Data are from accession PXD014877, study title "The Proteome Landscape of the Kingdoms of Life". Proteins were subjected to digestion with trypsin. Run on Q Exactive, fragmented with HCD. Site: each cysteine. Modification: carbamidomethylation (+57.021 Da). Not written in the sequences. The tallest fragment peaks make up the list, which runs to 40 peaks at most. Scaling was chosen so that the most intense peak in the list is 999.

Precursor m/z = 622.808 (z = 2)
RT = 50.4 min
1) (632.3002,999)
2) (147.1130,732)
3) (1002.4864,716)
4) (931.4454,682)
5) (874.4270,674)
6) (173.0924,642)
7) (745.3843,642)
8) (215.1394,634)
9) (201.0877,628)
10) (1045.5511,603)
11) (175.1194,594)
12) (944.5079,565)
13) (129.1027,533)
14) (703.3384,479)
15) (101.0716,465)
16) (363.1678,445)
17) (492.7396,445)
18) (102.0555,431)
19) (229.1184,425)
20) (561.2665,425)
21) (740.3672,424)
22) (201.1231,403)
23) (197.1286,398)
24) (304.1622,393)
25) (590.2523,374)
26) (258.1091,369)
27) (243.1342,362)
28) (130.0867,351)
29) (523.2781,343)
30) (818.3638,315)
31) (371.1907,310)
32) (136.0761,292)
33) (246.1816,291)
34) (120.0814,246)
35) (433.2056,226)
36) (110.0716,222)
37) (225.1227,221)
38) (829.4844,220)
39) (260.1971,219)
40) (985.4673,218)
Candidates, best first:
1. LEQELAQEER (0.99)
Modifications: none | Molecular formula: C51H85N15O21 | Monoisotopic mass: 1243.6044 Da | Observed mass: 1243.601 Da | Order taken from the database: L1-E2
Peak labels: 175.12: y1; 304.16: y2; 433.21: y3; 561.27: y4; 632.30: y5; 745.38: y6; 874.43: y7; 1002.49: y8; 243.13: b2; 371.19: b3; 985.47: y8-17; 492.74: y8-18(2+); 225.12: b2-18; 215.14: a2; 101.07: imm(Q); 102.06: imm(E)